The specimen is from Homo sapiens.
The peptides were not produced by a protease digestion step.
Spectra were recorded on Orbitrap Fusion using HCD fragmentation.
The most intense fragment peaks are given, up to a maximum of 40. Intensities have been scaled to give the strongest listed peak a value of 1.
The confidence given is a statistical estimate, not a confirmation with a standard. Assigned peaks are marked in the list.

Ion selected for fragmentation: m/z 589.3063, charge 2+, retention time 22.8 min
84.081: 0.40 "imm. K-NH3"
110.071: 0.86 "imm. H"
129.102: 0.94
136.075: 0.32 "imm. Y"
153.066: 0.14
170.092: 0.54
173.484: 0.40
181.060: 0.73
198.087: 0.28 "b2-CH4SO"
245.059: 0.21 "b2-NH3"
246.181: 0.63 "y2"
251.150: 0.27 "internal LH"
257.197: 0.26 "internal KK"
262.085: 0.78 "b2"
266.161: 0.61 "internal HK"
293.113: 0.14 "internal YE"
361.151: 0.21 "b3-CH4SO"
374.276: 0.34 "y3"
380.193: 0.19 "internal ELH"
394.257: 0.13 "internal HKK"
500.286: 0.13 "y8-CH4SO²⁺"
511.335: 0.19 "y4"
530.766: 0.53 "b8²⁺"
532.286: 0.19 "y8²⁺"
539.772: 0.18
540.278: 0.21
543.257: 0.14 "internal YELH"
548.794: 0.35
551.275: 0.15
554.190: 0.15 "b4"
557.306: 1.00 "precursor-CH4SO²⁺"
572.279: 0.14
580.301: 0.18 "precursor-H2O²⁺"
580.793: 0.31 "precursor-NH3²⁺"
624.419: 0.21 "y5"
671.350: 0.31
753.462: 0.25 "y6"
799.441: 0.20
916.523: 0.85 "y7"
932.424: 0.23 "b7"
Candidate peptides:
1) NM(ox)YELHKKV (almost certain, 99%)
Calculated mass: 1176.5961 Da; Mass error: +1.6 ppm; Matched intensity: 70%; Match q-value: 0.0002; Measured neutral mass: 1176.598 Da